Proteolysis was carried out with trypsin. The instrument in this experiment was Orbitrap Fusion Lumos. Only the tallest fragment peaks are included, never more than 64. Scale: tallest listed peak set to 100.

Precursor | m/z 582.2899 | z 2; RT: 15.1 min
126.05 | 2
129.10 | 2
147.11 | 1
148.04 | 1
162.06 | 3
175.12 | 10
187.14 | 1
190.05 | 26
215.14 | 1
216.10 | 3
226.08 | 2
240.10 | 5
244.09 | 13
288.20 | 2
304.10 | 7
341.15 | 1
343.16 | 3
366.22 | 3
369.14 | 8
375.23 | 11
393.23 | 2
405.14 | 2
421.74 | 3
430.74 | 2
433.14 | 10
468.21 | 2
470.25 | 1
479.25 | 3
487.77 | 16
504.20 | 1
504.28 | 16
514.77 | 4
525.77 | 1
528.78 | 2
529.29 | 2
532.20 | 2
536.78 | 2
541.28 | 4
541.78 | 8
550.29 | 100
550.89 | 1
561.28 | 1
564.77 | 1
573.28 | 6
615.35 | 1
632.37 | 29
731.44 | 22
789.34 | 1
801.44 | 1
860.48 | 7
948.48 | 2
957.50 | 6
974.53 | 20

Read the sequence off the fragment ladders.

Precursor neutral mass is 1162.565 Da (m/z 582.2899, charge state 2+).

y-ion ladder, read starting at the C-terminus, from H2O plus a proton (19.018):
y1 175.12: +156.10 = R
y2 288.20: +113.08 = L/I
y3 375.23: +87.03 = S
y4 504.28: +129.05 = E
y5 632.37: +128.09 = K
y6 731.44: +99.07 = V
y7 860.48: +129.04 = E
y8 974.53: +114.05 = N
Beyond the last y ion, up to the whole peptide (MH+): 189.04 = M(+15.99) with the terminal +42.01

The b ladder begins at 1.007 (a proton) and is read from the N-terminus:
b1 190.05: +189.04 = M(+15.99) with the terminal +42.01
b2 304.10: +114.05 = N
b3 433.14: +129.04 = E
b4 532.20: +99.06 = V
b6 789.34: +257.14 = tentatively E + K, or R + T, order unknown
Taking water and the last b ion from MH+ leaves 356.22 = an unread stretch

Result: [+42.0106]-M[+15.9949]NEVKESLR, 1162.565 Da (calculated). The mass differences alone cannot distinguish L from I.

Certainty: very strong, 99%
Identified fragments: a(1) = 162.06; y(1) = 175.12; b(1) = 190.05; int(NE-28) = 216.10; int(NE-18) = 226.08; b(2)-64 = 240.10; int(NE) = 244.09; y(2) = 288.20; b(2) = 304.10; int(NEV) = 343.16; y(6)^2 = 366.22; b(3)-64 = 369.14; y(3) = 375.23; a(3) = 405.14; y(7)-18^2 = 421.74; y(7)^2 = 430.74; b(3) = 433.14; b(4)-64 = 468.21; y(8)-17^2 = 479.25; y(8)^2 = 487.77; y(4) = 504.28; b(4) = 532.20; precursor-64^2 = 550.29; precursor-18^2 = 573.28; y(5)-17 = 615.35; y(5) = 632.37; y(6) = 731.44; b(6) = 789.34; y(7) = 860.48; y(8)-17 = 957.50; y(8) = 974.53